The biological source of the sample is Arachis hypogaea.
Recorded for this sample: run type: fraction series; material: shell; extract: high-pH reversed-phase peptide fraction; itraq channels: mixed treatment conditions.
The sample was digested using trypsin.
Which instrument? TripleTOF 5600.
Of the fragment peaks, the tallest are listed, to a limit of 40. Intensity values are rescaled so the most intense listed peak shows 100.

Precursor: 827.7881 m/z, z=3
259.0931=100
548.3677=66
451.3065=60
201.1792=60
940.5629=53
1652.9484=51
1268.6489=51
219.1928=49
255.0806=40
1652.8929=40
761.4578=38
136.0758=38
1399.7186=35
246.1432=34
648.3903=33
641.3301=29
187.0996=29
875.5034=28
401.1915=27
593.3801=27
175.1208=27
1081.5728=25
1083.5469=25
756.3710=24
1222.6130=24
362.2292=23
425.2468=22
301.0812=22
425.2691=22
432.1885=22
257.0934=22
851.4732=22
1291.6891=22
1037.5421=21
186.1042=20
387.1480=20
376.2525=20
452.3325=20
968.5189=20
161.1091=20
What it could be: {"[+304.2054]-TLELLESNSYFGM[+15.9949]QPK[+304.2054]": "90%"}
Bond coverage: 4 of 15
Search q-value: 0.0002
Ions assigned: 548.3677 [y2], 761.4578 [b4], 136.0758 [imm Y], 648.3903 [b3], 1291.6891 [b9]